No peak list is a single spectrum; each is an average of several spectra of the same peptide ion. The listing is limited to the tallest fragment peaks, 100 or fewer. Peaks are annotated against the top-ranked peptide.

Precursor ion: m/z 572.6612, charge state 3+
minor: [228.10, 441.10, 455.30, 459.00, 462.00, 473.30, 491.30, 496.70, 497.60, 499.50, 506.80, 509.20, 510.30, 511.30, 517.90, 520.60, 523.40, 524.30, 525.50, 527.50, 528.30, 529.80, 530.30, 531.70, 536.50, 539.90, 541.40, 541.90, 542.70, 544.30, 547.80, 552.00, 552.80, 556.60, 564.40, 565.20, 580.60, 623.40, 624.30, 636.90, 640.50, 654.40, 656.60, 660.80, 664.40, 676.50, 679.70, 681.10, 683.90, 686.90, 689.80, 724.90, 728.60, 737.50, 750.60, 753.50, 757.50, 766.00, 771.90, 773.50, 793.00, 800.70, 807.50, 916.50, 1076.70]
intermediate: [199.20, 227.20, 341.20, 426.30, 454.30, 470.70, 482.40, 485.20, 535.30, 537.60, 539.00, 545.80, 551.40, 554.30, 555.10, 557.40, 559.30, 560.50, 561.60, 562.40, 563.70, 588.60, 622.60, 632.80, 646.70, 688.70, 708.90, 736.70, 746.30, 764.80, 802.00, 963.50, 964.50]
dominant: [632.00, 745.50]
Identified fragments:
* 199.20 = a2
* 227.20 = b2
* 341.20 = y3 or b3
* 454.30 = b4
* 455.30 = b4 isotope
* 482.40 = y9++
* 535.30 = y15+++
* 539.00 = y10++
* 541.40 = b5
* 632.00 = y12++
* 640.50 = b6
* 664.40 = y6
* 688.70 = y13++ or b13++
* 745.50 = y14++
* 753.50 = b7
* 802.00 = y15++
* 963.50 = y9
* 964.50 = y9 isotope
Proposed peptide: ILNISVIPSDVHSPPK
How sure: confident, 99%
Could also be: n/a
Elemental formula: C78H130N20O23
Backbone bonds with an ion: 7 of 15
Taxon: Schizosaccharomyces pombe
Residues whose order the peaks leave open: N3-I4, P8-D10, V11-K16

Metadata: Species: Schizosaccharomyces pombe. For these spectra the fragmentation method was CID. Fragments were measured at unit resolution, so match them within 0.5 m/z.